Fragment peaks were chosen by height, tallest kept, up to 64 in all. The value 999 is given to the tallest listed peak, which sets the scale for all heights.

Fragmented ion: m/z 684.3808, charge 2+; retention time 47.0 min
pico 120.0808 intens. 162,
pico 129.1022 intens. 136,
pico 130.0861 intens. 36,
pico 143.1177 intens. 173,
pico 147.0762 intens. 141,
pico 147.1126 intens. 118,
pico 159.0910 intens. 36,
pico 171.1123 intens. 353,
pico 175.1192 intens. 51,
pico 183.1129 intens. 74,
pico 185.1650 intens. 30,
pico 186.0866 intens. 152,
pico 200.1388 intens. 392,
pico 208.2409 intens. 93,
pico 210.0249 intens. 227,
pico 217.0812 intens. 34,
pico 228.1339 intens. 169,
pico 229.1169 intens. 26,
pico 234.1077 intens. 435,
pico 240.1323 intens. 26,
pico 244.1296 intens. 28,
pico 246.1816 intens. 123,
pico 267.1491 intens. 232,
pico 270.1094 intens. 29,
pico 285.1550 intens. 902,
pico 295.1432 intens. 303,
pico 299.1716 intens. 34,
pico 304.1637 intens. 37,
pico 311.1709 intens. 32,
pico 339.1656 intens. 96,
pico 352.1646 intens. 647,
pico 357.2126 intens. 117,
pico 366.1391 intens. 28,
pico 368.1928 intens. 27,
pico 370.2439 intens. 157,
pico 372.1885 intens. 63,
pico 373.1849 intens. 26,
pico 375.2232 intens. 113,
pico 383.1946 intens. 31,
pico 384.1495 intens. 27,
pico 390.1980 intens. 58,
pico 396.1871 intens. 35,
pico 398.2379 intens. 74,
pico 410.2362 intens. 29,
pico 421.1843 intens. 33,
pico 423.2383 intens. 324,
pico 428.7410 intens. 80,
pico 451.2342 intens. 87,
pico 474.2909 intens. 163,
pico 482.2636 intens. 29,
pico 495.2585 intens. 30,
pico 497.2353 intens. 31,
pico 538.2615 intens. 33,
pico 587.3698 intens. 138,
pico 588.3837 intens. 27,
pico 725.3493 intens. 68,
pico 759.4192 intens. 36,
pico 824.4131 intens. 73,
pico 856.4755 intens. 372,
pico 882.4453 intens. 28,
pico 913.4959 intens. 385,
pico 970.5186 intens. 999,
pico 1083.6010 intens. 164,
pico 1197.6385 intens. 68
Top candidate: VANLGGPGDIVEVK
Match confidence: very strong
Mods: none; Elemental formula: C60H102N16O20; Monoisotopic mass: 1366.7456 Da; Explained intensity: 60%; Bonds covered: 11 of 13; Order taken from the database: V1-A2, G8-D9
Interpreted peaks:
ion	m/z
y1-H2O	129.1022
y1-NH3	130.0861
a2	143.1177
y1	147.1126
b2	171.1123
int AN	186.0866
int NL-CO	200.1388
int NL	228.1339
int DI	229.1169
y2	246.1816
int PGD	270.1094
b3	285.1550
int ANL	299.1716
y3-H2O	357.2126
a4	370.2439
y3	375.2232
int PGDI	383.1946
b4	398.2379
y8++	428.7410
y4	474.2909
b6-NH3	495.2585
y5	587.3698
y7	759.4192
y8	856.4755
y9	913.4959
y10	970.5186
y11	1083.6010
y12	1197.6385

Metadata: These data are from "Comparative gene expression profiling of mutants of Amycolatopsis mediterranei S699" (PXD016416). Taxon: Amycolatopsis mediterranei S699. The sample: material: cells. Proteins were subjected to digestion with trypsin. Instrument | Q Exactive.